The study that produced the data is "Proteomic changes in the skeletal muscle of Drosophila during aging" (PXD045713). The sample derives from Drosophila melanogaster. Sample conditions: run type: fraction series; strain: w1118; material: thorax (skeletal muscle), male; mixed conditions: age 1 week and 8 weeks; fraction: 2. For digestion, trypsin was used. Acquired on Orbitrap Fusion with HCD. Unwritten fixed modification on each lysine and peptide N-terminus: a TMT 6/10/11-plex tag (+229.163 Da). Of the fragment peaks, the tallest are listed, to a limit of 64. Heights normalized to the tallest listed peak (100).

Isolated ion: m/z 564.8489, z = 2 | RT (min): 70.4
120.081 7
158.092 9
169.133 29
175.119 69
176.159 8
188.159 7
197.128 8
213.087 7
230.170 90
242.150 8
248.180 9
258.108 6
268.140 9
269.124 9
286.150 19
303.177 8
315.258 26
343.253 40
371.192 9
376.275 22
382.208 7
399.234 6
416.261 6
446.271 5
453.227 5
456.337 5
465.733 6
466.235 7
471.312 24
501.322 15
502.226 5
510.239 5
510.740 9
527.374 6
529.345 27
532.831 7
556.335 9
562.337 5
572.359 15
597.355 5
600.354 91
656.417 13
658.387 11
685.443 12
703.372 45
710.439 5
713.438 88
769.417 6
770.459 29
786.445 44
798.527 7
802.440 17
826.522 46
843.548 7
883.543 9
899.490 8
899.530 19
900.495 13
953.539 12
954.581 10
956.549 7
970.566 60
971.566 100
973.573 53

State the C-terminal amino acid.
Arginine [R].

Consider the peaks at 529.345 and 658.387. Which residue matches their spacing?
The residue matching the gap of 129.042 is glutamate (E), residue mass 129.043.

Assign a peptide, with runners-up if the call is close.
IQELLQR (almost certain, 99%)

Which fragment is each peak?
  158.09 y1-NH3
  175.12 y1
  230.17 tag ion
  242.15 int. LQ
  258.11 int. QE
  286.15 y2-NH3
  303.18 y2
  315.26 a1
  343.25 b1
  371.19 int. QEL
  399.23 y3-NH3
  416.26 y3
  471.31 b2
  529.35 y4
  556.34 prec-NH3++
  572.36 a3
  600.35 b3
  658.39 y5
  685.44 a4
  713.44 b4
  769.42 y6-NH3
  786.45 y6
  798.53 a5
  826.52 b5
  954.58 b6